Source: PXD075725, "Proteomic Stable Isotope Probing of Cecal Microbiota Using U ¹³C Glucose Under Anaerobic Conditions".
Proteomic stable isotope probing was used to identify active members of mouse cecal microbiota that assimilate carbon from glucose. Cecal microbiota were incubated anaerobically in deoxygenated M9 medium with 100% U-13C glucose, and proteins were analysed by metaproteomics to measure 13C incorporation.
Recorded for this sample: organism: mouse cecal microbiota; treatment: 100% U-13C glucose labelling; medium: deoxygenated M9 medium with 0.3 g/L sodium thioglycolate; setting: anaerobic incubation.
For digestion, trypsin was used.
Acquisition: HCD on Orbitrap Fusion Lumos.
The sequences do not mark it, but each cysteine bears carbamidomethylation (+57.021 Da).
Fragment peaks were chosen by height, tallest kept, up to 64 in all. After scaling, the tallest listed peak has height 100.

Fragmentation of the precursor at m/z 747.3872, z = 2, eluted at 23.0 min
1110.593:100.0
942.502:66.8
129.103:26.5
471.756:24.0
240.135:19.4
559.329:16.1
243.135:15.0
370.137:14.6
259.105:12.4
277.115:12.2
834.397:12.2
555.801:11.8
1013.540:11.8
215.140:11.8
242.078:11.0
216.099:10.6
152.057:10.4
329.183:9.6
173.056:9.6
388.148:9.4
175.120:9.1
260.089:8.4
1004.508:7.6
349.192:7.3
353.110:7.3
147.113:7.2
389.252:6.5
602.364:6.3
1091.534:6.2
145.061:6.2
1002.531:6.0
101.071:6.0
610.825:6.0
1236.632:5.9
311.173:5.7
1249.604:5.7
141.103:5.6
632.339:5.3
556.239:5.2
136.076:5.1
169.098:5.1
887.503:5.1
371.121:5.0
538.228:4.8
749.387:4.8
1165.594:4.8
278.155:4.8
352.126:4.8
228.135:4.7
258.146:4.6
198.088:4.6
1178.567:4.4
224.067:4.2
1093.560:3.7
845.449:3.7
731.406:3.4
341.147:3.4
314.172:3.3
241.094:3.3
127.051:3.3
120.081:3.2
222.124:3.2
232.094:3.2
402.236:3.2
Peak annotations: 129.103 is y1-H2O, 240.135 is b2-H2O, 559.329 is y5, 329.183 is b3, 349.192 is y3, 147.113 is y1, 1002.531 is y9, 101.071 is Q immonium, 1236.632 is y11, 311.173 is b3-H2O, 136.076 is Y immonium, 887.503 is y8, 1165.594 is y10, 278.155 is y2, 258.146 is b2
Sequence: EKAYDTVQPIAMK (99%)
Mods: none
Formula: C66H108N16O21S
Calculated mass: 1492.7596 Da
Error: +0.2 ppm
Explained intensity: 21%
Backbone bonds with an ion: 8 of 12
Precursor neutral mass: 1492.760 Da
Order not fixed by the main ion series: E1-K2, T6-Q8, P9-I10